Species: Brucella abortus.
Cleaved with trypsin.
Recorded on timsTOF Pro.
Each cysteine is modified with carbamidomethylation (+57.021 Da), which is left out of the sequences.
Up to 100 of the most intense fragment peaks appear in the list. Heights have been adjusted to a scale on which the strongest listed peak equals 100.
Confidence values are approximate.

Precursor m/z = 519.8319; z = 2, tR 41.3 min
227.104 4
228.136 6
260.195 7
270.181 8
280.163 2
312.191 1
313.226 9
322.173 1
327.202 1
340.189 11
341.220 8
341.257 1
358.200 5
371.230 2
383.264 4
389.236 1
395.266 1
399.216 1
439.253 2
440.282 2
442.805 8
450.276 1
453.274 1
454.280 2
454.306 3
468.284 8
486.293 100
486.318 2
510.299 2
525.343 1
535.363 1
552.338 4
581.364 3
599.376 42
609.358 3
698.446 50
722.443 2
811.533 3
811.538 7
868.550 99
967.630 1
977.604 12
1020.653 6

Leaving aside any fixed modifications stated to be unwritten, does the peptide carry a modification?
No modifications to list.

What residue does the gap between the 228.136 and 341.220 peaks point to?
Observed difference: 113.084. Matching residue: leucine or isoleucine (L/I). Residue mass: 113.084.

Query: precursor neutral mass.
Neutral mass = 2 × (m/z − 1.00728) = 1037.649 Da.

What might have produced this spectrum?
AVGLVLPELK
Estimated probability: 99%

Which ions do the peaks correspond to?
227.10 is internal PE | 228.14 is b_3 | 260.20 is y_2 | 270.18 is internal VGL | 313.23 is a_4 | 340.19 is internal LPE | 341.22 is b_4 | 371.23 is y_3-H2O | 383.26 is internal GLVL | 389.24 is y_3 | 439.25 is internal VLPE | 440.28 is b_5 | 453.27 is internal LPEL | 468.28 is y_4-H2O | 486.29 is y_4 | 535.36 is b_6-H2O | 581.36 is y_5-H2O | 599.38 is y_5 | 698.45 is y_6 | 811.53 is y_7 | 868.55 is y_8 | 967.63 is y_9

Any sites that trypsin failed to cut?
No site was missed.

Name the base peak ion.
Ion y_4 is the peak at m/z 486.293: the last 4 residues (PELK), charge 1+.

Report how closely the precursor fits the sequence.
Using the theoretical m/z of 519.8315, one obtains an error of +0.7 ppm.